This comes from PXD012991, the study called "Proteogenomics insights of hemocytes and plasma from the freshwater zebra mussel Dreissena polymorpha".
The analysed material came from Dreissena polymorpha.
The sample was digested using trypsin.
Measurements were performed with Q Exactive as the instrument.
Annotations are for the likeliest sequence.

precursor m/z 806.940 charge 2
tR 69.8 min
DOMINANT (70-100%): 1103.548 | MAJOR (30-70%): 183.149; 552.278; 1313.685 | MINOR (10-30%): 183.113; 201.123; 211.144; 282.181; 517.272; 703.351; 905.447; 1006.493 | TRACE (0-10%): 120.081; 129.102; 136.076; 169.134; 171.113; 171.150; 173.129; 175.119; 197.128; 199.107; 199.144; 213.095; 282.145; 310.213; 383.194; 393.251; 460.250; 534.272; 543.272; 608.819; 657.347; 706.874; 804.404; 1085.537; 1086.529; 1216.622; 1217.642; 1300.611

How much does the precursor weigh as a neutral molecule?
1611.865 Da, the result of (m/z minus 1.00728) times 2.

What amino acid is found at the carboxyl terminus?
Arginine, R.

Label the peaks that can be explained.
175.12 → y1 +R
460.25 → y4 +PST
517.27 → y5 +G
703.35 → y6 +W
804.40 → y7 +T
905.45 → y8 +T
1006.49 → y9 +T
1103.55 → y10 +P
552.28 → y10²⁺
1216.62 → y11 +L
608.82 → y11²⁺
1313.69 → y12 +P
657.35 → y12²⁺
706.87 → y13²⁺ +V
201.12 → b2 +VT
1085.54 → y10-H2O
1086.53 → y10-NH3
543.27 → y10-H2O²⁺
183.11 → b2-H2O
282.18 → b3-H2O
173.13 → a2
169.13 → int VP-CO
171.11 → int PT-CO
183.15 → int PL-CO
197.13 → int VP
199.11 → int PT
211.14 → int PL
310.21 → int VPL

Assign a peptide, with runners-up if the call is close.
1. VTVPLPTTTWGPSTR | very strong, 99%

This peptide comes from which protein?
Reelin (DPMN_004902, A0A9D4RW06), residues 1107 to 1121.

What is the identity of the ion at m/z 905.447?
Ion: y8. m/z: 905.447. Corresponds to the last 8 residues (TTWGPSTR), charge 1+.

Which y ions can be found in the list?
y1, y4, y5, y6, y7, y8, y9, y10, y11, y12 and y13.